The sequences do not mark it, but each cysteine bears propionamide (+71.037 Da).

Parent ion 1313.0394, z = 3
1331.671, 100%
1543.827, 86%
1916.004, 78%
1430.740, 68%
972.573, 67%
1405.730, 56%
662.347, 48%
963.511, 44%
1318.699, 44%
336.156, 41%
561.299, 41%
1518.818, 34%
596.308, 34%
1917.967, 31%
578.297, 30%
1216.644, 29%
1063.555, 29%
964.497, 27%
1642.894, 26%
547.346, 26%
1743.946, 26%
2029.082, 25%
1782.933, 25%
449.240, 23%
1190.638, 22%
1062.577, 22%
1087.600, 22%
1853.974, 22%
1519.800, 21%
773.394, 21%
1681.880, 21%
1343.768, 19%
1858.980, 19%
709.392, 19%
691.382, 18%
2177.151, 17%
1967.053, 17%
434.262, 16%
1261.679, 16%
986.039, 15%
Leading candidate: NEPVDRPPVLLIANSQNILATYLSGAQVSTITPTSTR
Posterior probability: 90%
Modifications: none | Formula: C172H286N48O57 | Monoisotopic mass: 3936.0956 Da | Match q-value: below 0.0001 | Protein match: Prolow-density lipoprotein receptor-related protein 1 (LRP1, Q07954) | Protein's organism: Homo sapiens | Precursor neutral mass: 3936.096 Da | Order not fixed by the main ion series: N1-I12, A13-Q16, N17-I18, S29-I31, P33-R37
Fragment ions:
* 1405.730 = y14
* 662.347 = y6
* 963.511 = y9
* 1318.699 = y13
* 336.156 = internal ATY
* 561.299 = y5
* 1518.818 = y15
* 1743.946 = b16
* 1782.933 = y17
* 449.240 = internal LATY
* 1190.638 = y11
* 1062.577 = y10
* 1853.974 = y18
* 1681.880 = y16
* 1343.768 = b12
* 2177.151 = y21-NH3
* 1967.053 = y19
* 1261.679 = y12
* 986.039 = b18^2

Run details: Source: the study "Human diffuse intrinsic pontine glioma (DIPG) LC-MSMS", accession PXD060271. Sample source (organism): Homo sapiens. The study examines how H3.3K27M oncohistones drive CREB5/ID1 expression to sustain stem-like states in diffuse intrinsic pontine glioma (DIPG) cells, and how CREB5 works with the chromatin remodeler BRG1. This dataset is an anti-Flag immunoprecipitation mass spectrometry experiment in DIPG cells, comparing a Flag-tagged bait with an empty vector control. The peptides result from digestion with trypsin. Fragmentation: HCD; instrument: Q Exactive HF.